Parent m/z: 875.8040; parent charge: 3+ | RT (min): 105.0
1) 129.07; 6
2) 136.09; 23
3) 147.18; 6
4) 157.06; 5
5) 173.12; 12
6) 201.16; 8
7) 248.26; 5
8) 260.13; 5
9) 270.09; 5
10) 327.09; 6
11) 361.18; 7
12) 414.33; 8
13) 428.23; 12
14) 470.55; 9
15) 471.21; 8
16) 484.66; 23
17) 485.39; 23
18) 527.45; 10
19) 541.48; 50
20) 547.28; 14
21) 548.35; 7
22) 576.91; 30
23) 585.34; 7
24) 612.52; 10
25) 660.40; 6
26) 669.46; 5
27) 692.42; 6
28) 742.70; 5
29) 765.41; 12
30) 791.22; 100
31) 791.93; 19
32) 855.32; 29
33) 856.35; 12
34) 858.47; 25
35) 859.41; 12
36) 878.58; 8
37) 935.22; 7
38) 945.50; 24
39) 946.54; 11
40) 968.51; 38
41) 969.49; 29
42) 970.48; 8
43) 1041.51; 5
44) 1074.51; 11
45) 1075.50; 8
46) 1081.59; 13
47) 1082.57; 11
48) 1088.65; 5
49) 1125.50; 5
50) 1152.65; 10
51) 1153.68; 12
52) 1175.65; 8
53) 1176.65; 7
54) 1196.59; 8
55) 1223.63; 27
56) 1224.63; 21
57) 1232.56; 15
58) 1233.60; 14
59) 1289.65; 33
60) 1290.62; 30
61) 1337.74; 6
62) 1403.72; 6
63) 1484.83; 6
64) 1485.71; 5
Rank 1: MRYVAAYLLAALGGTESPTIADLTK
P(correct): 99%
Modified residues: none | Chemical formula: C118H193N29O36S | Monoisotopic mass: 2624.3884 Da | Error: +0.7 ppm | Backbone bonds with an ion: 17 of 24 | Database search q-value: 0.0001 | Observed mass: 2624.390 Da
Peak assignments: 129.07 (y_1-H2O) | 136.09 (immonium Y) | 147.18 (y_1) | 248.26 (y_2) | 260.13 (a_2) | 270.09 (b_2-H2O) | 361.18 (y_3) | 428.23 (b_7^2) | 484.66 (b_8^2) | 541.48 (b_9^2) | 547.28 (y_5) | 576.91 (b_10^2) | 612.52 (b_11^2) | 660.40 (y_6) | 692.42 (b_6) | 855.32 (b_7) | 856.35 (b_7 iso1) | 858.47 (y_8) | 859.41 (y_8 iso1) | 945.50 (y_9) | 946.54 (y_9 iso1) | 968.51 (b_8) | 969.49 (b_8 iso1) | 1074.51 (y_10) | 1081.59 (b_9) | 1152.65 (b_10) | 1175.65 (y_11) | 1176.65 (y_11 iso1) | 1223.63 (b_11) | 1224.63 (b_11 iso1) | 1232.56 (y_12) | 1233.60 (y_12 iso1) | 1289.65 (y_13) | 1290.62 (y_13 iso1)

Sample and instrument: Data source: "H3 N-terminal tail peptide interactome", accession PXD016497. The sample was obtained from Xenopus laevis. Sample conditions: material: egg extract; extract: biotinylated H3.3 N-terminal tail peptide pull-down, streptavidin beads. Proteins were cut into peptides with trypsin. Run on Orbitrap Fusion, fragmented with HCD. Fragment masses are of low resolution, good to about 0.5 m/z.